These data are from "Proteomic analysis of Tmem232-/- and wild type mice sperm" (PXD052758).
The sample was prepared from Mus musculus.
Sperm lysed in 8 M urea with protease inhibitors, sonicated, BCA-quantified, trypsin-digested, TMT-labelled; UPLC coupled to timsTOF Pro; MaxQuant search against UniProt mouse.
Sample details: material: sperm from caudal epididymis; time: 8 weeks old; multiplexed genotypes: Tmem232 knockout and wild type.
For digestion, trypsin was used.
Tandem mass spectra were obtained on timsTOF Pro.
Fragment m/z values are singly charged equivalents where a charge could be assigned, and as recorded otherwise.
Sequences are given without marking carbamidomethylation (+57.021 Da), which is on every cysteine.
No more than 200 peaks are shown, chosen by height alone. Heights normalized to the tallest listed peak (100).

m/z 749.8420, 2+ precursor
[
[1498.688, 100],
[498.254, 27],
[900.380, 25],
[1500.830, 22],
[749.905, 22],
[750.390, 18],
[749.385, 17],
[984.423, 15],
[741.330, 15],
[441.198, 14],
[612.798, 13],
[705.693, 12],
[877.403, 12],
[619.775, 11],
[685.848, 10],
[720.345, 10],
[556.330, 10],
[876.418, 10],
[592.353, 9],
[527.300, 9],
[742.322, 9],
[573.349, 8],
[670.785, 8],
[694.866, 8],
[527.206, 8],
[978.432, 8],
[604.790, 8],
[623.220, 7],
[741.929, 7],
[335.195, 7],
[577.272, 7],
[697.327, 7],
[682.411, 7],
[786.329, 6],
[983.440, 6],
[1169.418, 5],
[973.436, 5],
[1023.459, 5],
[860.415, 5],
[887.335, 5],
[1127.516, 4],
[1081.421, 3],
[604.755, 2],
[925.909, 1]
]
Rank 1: LEENHYNTYTSK [99%]
Elemental formula: C65H95N17O24
Theoretical neutral mass: 1497.6736 Da
Share of listed intensity explained: 42%
Cleavages seen: 6 of 11
Neutral mass: 1497.669 Da
Residues whose order the peaks leave open: L1-E3, N4-H5, T10-K12
Peak labels:
m/z 335.195: y(3)
m/z 498.254: y(4)
m/z 876.418: y(7)
m/z 1127.516: y(9)
m/z 786.329: b(6)
m/z 900.380: b(7)
m/z 619.775: y(10)-H2O++
m/z 983.440: b(8)-H2O
m/z 984.423: b(8)-NH3
m/z 741.330: parent-NH3++
m/z 1498.688: parent